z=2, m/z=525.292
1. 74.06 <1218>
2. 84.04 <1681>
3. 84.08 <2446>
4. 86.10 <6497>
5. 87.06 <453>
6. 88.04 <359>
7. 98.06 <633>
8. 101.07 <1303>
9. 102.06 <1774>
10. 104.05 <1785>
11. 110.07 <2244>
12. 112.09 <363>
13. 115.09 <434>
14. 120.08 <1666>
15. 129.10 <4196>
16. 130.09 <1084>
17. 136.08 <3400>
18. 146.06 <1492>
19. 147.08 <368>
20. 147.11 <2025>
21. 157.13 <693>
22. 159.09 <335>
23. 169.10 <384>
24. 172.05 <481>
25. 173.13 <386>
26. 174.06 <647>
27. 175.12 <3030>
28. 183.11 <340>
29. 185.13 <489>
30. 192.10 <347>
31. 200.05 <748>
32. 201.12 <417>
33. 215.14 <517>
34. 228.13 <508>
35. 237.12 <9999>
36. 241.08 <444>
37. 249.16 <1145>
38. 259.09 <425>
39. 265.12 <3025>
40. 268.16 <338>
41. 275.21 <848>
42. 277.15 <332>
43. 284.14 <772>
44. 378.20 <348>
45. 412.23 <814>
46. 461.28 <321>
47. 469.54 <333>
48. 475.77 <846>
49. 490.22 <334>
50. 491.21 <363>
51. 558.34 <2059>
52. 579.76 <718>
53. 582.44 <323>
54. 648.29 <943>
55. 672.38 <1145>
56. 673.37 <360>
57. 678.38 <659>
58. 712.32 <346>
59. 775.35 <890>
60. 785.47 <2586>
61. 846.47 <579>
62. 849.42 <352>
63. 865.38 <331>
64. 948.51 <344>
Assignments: y1 +K at 147.11, y2 +K at 275.21, y3 +W at 461.28, y4 +P at 558.34, y5 +N at 672.38, y6 +L at 785.47, y7 +Y at 948.51, b2 +TY at 265.12, b3 +L at 378.20, y1-18 at 129.10, y1-17 at 130.09, a1 at 74.06, a2 at 237.12, LN internal at 228.13, YL-28 internal at 249.16, YL internal at 277.15, PW internal at 284.14, PWK internal at 412.23, Imm-K-17 at 84.08, Imm-L/I at 86.10, Imm-N at 87.06, Imm-Y at 136.08, Imm-W at 159.09
Rank 1: TYLNPWKK
Probability correct: 99%
Formula: C51H76N12O12
Calculated mass: 1048.5706 Da
Backbone bonds with an ion: 7 of 7
Species: Homo sapiens
Observed mass: 1048.569 Da
Residues whose order the peaks leave open: none

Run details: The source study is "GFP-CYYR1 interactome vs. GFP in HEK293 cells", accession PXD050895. The sample was prepared from Homo sapiens. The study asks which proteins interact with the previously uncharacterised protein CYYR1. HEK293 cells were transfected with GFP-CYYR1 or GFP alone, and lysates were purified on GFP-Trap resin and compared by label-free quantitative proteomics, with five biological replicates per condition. Sample details: strain: HEK293; material: cell lysate; extract: GFP-Trap affinity pull-down. The sample was digested using trypsin. Measured on Q Exactive HF-X (HCD).